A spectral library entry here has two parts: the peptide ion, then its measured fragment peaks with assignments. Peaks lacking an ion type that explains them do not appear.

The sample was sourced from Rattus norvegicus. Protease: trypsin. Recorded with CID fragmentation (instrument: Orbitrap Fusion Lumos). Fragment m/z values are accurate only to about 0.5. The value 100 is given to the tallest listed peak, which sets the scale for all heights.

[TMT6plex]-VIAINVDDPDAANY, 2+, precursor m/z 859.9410
296.12	8	y(2)
329.31	6	b(1)
367.20	6	y(3)
442.24	7	b(2)
513.32	9	b(3)
626.45	31	b(4)
632.23	5	y(6)-H2O
650.24	30	y(6)
740.40	16	b(5)
765.35	16	y(7)
839.56	44	b(6)
840.39	7	b(6) isotope
850.98	36	parent-H2O++
880.33	9	y(8)
954.60	28	b(7)
979.38	6	y(9)
1069.69	100	b(8)
1070.75	10	b(8) isotope
1093.50	21	y(10)
1277.66	7	y(12)
1281.74	8	b(10)
1352.75	26	b(11)
1423.80	50	b(12)
Assignment confidence: 99%

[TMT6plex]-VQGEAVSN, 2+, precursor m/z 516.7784
220.10	27	y(2)
319.15	5	y(3)
329.12	4	b(1)
390.16	7	y(4)
496.21	11	b(3)-H2O
507.82	100	parent-H2O++
576.17	4	y(6)
643.27	9	b(4)
704.29	4	y(7)
714.42	12	b(5)
813.41	82	b(6)
814.37	4	b(6) isotope
900.46	25	b(7)
Assignment confidence: 99%